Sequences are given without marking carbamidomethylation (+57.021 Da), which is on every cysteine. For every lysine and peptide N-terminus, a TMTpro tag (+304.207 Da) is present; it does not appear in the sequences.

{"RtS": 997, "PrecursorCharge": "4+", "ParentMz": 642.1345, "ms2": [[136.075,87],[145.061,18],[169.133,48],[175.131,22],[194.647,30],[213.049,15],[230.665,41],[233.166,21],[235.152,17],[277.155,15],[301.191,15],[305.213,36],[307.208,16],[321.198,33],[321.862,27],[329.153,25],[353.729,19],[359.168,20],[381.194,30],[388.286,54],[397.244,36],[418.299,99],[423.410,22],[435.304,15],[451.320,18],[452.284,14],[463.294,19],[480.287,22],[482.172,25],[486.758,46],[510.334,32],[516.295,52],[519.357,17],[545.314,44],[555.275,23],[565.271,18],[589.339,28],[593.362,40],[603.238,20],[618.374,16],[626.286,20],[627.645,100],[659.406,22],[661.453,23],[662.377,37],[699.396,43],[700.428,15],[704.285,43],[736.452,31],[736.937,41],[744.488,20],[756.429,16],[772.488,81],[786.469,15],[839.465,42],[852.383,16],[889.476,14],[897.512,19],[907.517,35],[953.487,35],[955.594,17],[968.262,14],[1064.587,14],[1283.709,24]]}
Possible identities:
1. LPSGLPVSLLTLYLDNNK: 0.90
Formula: C106[13C]14H199N23[15N]4O33 | Monoisotopic mass: 2564.5075 Da | Intensity explained: 27% | Backbone bonds with an ion: 6 of 17 | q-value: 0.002 | Protein match: Lumican (LUM, P51884) | Organism: Homo sapiens | Observed mass: 2564.509 Da | Residues the ladder does not order: P2-G4, P6-L9, L10-Y13, L14-N17
Identified fragments: 451.320 y1, 907.517 y5, 699.396 y9^2+, 897.512 y13^2+, 418.299 b1, 659.406 b4, 772.488 b5, 662.377 y3-NH3, 397.244 internal-LPVS, 136.075 imm Y, 305.213 tag ion

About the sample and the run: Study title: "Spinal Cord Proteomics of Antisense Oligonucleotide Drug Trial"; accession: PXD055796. Species of origin: Homo sapiens. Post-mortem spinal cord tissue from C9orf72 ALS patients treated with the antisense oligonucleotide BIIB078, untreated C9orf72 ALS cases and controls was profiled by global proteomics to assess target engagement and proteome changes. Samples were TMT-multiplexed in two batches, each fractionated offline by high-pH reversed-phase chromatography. Digestion was done with trypsin. Mass spectrometer Orbitrap Astral, fragmentation HCD.